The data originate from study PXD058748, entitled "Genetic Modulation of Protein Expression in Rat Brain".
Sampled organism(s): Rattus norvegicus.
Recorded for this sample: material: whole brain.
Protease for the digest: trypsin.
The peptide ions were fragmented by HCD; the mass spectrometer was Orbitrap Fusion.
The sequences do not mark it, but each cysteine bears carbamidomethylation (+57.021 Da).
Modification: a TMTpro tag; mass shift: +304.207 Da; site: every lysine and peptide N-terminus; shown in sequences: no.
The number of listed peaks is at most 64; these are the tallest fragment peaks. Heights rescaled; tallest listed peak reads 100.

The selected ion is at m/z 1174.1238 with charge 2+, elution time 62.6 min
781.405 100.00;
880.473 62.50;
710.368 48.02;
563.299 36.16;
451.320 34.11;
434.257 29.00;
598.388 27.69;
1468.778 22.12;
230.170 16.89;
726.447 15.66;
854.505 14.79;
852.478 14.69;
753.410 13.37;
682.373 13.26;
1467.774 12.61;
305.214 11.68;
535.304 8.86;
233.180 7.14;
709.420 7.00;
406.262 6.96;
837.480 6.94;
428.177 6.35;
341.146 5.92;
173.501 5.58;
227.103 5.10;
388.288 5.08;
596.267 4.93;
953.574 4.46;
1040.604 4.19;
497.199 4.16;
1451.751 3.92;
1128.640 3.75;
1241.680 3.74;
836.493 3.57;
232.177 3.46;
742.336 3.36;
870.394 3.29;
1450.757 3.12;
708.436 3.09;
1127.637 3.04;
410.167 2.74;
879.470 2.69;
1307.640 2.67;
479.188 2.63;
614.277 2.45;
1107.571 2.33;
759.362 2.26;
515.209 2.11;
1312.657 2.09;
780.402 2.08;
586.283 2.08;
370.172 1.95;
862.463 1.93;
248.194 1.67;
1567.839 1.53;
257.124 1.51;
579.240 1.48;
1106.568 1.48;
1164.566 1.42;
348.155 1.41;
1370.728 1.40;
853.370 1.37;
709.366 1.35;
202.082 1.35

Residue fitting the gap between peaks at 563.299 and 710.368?
Peak-to-peak difference 147.069; matches phenylalanine (F), residue mass 147.068.

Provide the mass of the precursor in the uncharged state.
2346.233 Da = 2 × (m/z − 1.00728).

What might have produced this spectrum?
EEFAVPENSSVQQFK, confident, 99%

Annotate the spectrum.
202.08 internal NS; 227.10 internal PE; 257.12 internal QQ; 305.21 intact tag; 341.15 internal PEN; 348.16 internal EFA; 406.26 a1; 428.18 internal PENS; 434.26 b1; 451.32 y1; 515.21 internal PENSS; 535.30 a2; 563.30 b2; 598.39 y2; 614.28 internal PENSSV; 682.37 a3; 708.44 y3-H2O; 709.42 y3-NH3; 710.37 b3; 726.45 y3; 753.41 a4; 781.41 b4; 836.49 y4-H2O; 837.48 y4-NH3; 852.48 a5; 854.51 y4; 862.46 b5-H2O; 880.47 b5; 953.57 y5; 1040.60 y6; 1106.57 b7; 1127.64 y7; 1128.64 y7 isotope; 1241.68 y8; 1307.64 b9; 1370.73 y9; 1450.76 y10-NH3; 1451.75 y10-NH3 isotope; 1467.77 y10; 1468.78 y10 isotope

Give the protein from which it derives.
Ubiquilin-1 (Ubqln1, Q9JJP9), residues 39 to 53.

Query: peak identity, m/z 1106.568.
mz=1106.568; ion=b7; description=the first 7 residues (EEFAVPE), charge 1+

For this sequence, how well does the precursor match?
The theoretical m/z is 1174.1249, which gives an error of -0.9 ppm.

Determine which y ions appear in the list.
y1, y2, y3, y4, y5, y6, y7, y8, y9 and y10.